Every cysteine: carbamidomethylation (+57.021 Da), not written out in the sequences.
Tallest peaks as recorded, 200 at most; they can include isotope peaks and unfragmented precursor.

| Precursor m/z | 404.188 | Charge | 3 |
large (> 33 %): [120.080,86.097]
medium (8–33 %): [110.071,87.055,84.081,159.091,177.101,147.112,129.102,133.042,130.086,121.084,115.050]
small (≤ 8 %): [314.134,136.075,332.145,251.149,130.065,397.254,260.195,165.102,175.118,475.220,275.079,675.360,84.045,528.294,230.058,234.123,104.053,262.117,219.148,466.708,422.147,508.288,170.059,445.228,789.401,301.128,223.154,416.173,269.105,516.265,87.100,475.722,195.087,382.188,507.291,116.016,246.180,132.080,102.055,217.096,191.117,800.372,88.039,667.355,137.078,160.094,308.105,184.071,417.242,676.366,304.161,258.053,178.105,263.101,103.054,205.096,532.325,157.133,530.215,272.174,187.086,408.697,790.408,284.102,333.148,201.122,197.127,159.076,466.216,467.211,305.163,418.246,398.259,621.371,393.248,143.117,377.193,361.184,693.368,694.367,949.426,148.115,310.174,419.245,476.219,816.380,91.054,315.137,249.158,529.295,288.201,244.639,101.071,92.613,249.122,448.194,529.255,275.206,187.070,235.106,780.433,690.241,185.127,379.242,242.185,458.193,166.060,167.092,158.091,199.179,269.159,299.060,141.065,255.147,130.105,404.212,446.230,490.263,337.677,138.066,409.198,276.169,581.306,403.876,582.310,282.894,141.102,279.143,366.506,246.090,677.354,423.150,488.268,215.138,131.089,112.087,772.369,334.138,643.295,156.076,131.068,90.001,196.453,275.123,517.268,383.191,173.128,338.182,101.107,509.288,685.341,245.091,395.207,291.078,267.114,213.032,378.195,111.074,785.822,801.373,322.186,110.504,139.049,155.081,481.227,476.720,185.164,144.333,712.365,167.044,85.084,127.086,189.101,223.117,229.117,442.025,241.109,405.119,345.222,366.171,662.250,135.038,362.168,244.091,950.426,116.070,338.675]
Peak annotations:
- y1 +K, 147.112
- y2 +L, 260.195
- y3 +H, 397.254
- y4 +M, 528.294
- y5 +F, 675.360
- y6 +N, 789.401
- y6++, 395.207
- y7 +C, 949.426
- y7++, 475.220
- y8+++ +F, 366.171
- b2 +GG, 115.050
- b3 +F, 262.117
- b4 +C, 422.147
- y1-H2O, 129.102
- y1-NH3, 130.086
- y2-H2O, 242.185
- y3-H2O, 379.242
- y6-NH3, 772.369
- y7-NH3++, 466.708
- a2, 87.055
- a3, 234.123
- internal-GF-CO, 177.101
- internal-GF, 205.096
- internal-HL-CO, 223.154
- internal-MH-CO, 241.109
- internal-HL, 251.149
- internal-MH, 269.105
- internal-CN, 275.079
- internal-FC, 308.105
- internal-MHL, 382.188
- internal-FMH, 416.173
- internal-FMHL, 529.255
- internal-NFMH, 530.215
- Imm-K-NH3, 84.081
- Imm-L/I, 86.097
- Imm-K, 101.107
- Imm-M, 104.053
- Imm-H, 110.071
- Imm-F, 120.080
- Imm-C(cam), 133.042
- Imm-K-NH3 M+1, 85.084
- Imm-L/I M+1, 87.100
- Imm-H M+1, 111.074
- Imm-F M+1, 121.084
- y1-H2O M+1, 130.105
- y1-NH3 M+1, 131.089
- y1 M+1, 148.115
- internal-GF-CO M+1, 178.105
- y8+++ M+1, 366.506
- internal-MHL M+1, 383.191
- y3 M+1, 398.259
- b4 M+1, 423.150
- y7-NH3++ M+1, 467.211
- y7++ M+1, 475.722
- y4 M+1, 529.295
- y5 M+1, 676.366
- y6 M+1, 790.408
- y7 M+1, 950.426
Best hit: GGFCNFMHLK
Match probability: 99%
Molecular formula: C54H79N15O13S2 | Theoretical neutral mass: 1209.5423 Da | Cleavages seen: 8 of 9 | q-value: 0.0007 | Protein match: U2 small nuclear RNA auxiliary factor 1 (U2AF1, A0A671W024) | Location: 166-175 | Organism: Sparus aurata | Measured neutral mass: 1209.542 Da | Order taken from the database: none

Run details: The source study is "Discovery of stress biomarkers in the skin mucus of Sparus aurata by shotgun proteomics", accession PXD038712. Sample organism: Sparus aurata. The sample: material: skin mucus; treatment: hypoxia. Protein cleavage by trypsin. Measurements were performed with Q Exactive as the instrument.